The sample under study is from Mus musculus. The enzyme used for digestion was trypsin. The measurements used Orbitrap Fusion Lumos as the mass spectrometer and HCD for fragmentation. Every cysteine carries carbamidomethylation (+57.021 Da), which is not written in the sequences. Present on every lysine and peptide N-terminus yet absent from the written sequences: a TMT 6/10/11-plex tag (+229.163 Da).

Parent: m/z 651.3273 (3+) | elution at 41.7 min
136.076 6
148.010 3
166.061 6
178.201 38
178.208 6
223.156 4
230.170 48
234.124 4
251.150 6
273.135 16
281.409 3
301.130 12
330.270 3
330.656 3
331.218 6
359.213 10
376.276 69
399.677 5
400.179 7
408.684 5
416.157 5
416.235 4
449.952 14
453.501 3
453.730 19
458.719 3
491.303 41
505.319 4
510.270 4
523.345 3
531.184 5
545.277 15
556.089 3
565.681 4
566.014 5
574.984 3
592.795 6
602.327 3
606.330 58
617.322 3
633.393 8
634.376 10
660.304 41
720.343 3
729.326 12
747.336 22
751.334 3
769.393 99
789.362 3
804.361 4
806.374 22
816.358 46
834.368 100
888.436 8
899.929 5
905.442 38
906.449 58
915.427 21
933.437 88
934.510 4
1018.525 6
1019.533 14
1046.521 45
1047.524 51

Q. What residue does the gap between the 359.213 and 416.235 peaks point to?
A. The difference is 57.022, which corresponds to glycine (G), residue mass 57.021.

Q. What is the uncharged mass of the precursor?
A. 1950.960 Da, obtained as 3 × (m/z − 1.00728).

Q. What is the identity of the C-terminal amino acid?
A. K (lysine).

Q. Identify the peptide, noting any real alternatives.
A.
1. EGEDSSVIHYDDK, probability 0.99

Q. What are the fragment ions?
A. 136.076 (imm(Y)), 223.156 (internal IH-CO), 230.170 (intact tag), 251.150 (internal IH), 273.135 (internal HY-CO), 301.130 (internal HY), 331.218 (a1), 359.213 (b1), 376.276 (y1), 416.157 (internal HYD), 416.235 (b2), 453.730 (y5++), 491.303 (y2), 510.270 (y6++), 531.184 (internal HYDD), 545.277 (b3), 606.330 (y3), 660.304 (b4), 729.326 (b5-H2O), 747.336 (b5), 769.393 (y4), 806.374 (a6), 816.358 (b6-H2O), 834.368 (b6), 888.436 (y5-H2O), 905.442 (a7), 906.449 (y5), 915.427 (b7-H2O), 933.437 (b7), 1018.525 (a8), 1019.533 (y6), 1046.521 (b8), 1047.524 (b8 13C)

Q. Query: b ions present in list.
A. b1, b2, b3, b4, b5, b6, b7 and b8.

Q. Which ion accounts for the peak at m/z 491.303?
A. Ion y2 is the peak at m/z 491.303: the last 2 residues (DK), charge 1+.

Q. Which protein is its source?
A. Chromodomain-helicase-DNA-binding protein 4 (Chd4, Q6PDQ2), residues 1233 to 1245.

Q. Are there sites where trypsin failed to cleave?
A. Missed sites: 0.